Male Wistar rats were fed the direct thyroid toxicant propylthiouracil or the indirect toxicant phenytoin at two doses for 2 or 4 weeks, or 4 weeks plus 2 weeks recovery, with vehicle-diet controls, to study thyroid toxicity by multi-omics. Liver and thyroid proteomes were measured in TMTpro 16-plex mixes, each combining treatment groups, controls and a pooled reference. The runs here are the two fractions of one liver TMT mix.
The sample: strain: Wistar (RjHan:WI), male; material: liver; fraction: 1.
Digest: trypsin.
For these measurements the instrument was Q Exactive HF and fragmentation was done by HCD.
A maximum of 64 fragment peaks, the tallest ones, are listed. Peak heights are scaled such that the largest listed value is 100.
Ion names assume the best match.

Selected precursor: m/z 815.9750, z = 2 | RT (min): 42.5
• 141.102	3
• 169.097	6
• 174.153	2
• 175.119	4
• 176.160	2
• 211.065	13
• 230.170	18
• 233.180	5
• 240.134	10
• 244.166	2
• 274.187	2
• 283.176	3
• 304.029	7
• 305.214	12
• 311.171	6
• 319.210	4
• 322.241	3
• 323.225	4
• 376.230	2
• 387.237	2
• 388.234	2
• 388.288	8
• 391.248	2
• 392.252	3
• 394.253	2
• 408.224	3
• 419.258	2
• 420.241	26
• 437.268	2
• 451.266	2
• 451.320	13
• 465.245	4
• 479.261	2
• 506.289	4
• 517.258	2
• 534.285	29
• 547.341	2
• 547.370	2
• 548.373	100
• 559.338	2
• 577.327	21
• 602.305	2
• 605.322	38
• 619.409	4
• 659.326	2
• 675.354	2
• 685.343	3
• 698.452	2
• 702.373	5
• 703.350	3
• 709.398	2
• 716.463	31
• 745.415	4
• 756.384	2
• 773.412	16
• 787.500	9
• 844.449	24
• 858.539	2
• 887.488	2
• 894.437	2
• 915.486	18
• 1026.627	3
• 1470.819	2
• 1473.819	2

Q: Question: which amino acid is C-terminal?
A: It is lysine (K).

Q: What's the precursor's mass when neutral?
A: It is 1629.935 Da, since (m/z − 1.00728) × 2 gives that value.

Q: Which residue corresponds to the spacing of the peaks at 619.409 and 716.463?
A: Gap of 97.054 observed, consistent with residue mass 97.053 for proline (P).

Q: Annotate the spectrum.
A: {"451.320": "y1 +K[+304.2071]", "548.373": "y2 +P", "619.409": "y3 +A", "716.463": "y4 +P", "787.500": "y5 +A", "394.253": "y5++", "858.539": "y6 +A", "1026.627": "y8 +PA", "420.241": "b1 +[+304.2071]-D", "534.285": "b2 +N", "605.322": "b3 +A", "702.373": "b4 +P", "773.412": "b5 +A", "844.449": "b6 +A", "915.486": "b7 +A", "698.452": "y4-H2O", "517.258": "b2-NH3", "685.343": "b4-NH3", "756.384": "b5-NH3", "506.289": "a2", "577.327": "a3", "745.415": "a5", "887.488": "a7", "141.102": "internal AP-CO", "169.097": "internal AP", "240.134": "internal APA", "311.171": "internal APAA", "408.224": "internal PAAAP", "479.261": "internal PAAAPA", "305.214": "intact tag"}

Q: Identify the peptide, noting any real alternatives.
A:
1. [+304.2071]-DNAPAAAPAPK[+304.2071] (prob. 0.99)